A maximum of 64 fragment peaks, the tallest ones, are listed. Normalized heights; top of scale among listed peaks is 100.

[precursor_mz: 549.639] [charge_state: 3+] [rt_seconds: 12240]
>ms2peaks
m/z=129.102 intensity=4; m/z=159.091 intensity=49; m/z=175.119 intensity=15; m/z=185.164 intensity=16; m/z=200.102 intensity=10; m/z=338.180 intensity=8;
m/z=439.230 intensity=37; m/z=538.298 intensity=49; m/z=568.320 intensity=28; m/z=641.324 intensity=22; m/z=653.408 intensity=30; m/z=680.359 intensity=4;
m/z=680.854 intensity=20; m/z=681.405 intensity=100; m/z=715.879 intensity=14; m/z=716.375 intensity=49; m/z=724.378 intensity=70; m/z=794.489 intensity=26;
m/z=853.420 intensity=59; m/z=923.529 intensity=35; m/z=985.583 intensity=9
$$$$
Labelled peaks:
y1: 175.119
y2: 338.180
y3: 439.230
y4: 538.298
y5: 724.378
y6: 853.420
b6: 568.320
b7: 681.405
b8: 794.489
b9: 923.529
a7: 653.408
imm W: 159.091
Candidates, best first:
- RGLGPSLIEWVTYR 0.99
Mods: none; Formula: C76H119N21O20; Cleavages seen: 8 of 13; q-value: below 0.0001; Precursor neutral mass: 1645.895 Da; Order taken from the database: R1-S6

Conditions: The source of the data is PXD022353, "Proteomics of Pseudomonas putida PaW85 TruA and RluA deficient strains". Biological source: Pseudomonas putida KT2440. Conditions of this sample: strain: PaW85 (KT2440 isogenic); material: whole cells; genotype: truA deletion; medium: M9 glucose + casamino acids; time: mid-log phase. Proteins were cut into peptides with trypsin. Mass spectrometer used: LTQ Orbitrap XL.